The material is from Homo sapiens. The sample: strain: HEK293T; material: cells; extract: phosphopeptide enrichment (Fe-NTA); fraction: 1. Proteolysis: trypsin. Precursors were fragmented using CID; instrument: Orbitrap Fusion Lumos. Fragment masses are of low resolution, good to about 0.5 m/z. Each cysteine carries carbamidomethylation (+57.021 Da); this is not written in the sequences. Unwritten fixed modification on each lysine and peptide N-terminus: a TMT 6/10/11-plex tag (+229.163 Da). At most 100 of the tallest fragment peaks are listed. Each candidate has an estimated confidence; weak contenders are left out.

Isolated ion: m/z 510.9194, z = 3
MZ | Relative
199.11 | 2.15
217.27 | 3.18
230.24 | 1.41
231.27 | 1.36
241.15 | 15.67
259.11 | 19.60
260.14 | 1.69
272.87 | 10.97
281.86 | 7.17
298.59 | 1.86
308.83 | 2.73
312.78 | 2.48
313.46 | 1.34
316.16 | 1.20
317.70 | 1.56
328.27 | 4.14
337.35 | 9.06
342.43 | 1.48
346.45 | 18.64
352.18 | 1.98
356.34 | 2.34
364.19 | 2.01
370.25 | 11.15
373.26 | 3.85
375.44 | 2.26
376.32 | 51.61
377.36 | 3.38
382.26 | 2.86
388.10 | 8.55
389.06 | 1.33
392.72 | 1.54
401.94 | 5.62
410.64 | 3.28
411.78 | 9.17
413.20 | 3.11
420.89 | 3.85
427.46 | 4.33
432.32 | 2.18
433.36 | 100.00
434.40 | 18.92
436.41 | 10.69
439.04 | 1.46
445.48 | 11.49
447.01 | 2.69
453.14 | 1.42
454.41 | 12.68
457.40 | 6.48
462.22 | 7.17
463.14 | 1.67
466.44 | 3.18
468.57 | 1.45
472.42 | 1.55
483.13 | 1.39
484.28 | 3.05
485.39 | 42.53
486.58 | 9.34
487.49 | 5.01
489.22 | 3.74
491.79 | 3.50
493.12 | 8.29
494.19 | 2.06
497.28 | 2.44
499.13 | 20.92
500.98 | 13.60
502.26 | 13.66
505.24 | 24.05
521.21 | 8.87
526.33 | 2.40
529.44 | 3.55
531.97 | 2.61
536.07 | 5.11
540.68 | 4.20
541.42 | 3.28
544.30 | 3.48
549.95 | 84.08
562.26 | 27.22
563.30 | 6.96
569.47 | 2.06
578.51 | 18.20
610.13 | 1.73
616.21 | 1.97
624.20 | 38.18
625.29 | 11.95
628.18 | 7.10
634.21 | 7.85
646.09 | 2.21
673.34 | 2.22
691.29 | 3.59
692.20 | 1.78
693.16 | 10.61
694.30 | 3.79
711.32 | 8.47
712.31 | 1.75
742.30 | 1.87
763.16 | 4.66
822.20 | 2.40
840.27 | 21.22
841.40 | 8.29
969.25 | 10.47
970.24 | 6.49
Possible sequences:
#1 S(ph)QVSEEEGK 98%
Elemental formula: C55[13C]8H106N13[15N]2O26P
Error: -1.1 ppm
Explained intensity: 66%
Species: Homo sapiens
Measured neutral mass: 1529.736 Da
Fragment annotation:
433.36,y2
549.95,b7(2+)
376.32,y1
485.39,b6(2+)
624.20,b3
562.26,y3
505.24,precursor-H2O(3+)
840.27,b5
434.40,y2 M+1
346.45,y4(2+)
578.51,b8(2+)
500.98,b7-H3PO4(2+)
454.41,y6(2+)
625.29,b3 M+1
436.41,b6-H3PO4(2+)
693.16,b4-H2O
969.25,b6
411.78,b5-H2O(2+)
337.35,y4-H2O(2+)
711.32,b4
841.40,b5 M+1
563.30,y3 M+1
970.24,b6 M+1
694.30,b4-H2O M+1
691.29,y4
544.30,y3-H2O
377.36,y1 M+1
410.64,y5(2+)
526.33,b3-H3PO4
742.30,b5-H3PO4
692.20,y4 M+1
712.31,b4 M+1